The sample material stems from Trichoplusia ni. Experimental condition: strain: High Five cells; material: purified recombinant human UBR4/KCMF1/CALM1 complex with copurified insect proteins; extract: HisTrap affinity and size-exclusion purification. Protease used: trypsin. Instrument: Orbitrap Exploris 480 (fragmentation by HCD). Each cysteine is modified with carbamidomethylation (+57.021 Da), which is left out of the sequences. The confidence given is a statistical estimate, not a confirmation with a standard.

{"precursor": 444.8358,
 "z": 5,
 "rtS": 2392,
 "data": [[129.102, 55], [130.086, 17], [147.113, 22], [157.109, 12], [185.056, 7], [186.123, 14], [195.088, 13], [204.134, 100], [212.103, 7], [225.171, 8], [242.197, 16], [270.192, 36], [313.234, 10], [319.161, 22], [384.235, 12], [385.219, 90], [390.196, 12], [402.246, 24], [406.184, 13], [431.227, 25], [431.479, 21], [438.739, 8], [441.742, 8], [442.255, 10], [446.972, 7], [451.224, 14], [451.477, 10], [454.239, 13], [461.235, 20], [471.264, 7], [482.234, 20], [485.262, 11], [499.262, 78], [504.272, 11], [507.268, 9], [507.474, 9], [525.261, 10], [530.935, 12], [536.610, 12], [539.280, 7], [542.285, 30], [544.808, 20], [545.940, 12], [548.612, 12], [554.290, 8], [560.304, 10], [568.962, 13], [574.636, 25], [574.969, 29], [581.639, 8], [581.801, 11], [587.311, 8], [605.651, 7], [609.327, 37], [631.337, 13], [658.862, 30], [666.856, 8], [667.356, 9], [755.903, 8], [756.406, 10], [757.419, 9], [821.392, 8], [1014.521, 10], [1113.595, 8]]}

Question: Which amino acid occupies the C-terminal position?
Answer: Lysine [K].

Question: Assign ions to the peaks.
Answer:
| m/z | ion |
|---|---|
| 129.102 | y1-H2O+ |
| 130.086 | y1-NH3+ |
| 147.113 | y1+ |
| 186.123 | y2-H2O+ |
| 195.088 | int. GH |
| 204.134 | y2+ |
| 212.103 | int. NP |
| 242.197 | a2+ |
| 270.192 | b2+ |
| 319.161 | y3+ |
| 385.219 | b3+ |
| 390.196 | y4+ |
| 406.184 | int. PNGH |
| 442.255 | y9-NH3++ |
| 461.235 | y5+ |
| 471.264 | a4+ |
| 482.234 | b4-NH3+ |
| 485.262 | y14+++ |
| 499.262 | b4+ |
| 504.272 | y15+++ |
| 542.285 | y16+++ |
| 544.808 | y11++ |
| 554.290 | b15+++ |
| 560.304 | y6+ |
| 574.636 | y17+++ |
| 574.969 | y17+++ isotope |
| 587.311 | b16+++ |
| 609.327 | y12++ |
| 658.862 | y13++ |
| 755.903 | y15++ |
| 756.406 | y15++ isotope |

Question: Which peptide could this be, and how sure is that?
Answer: RLDNPNGHVETSRAIVAADGK [99%]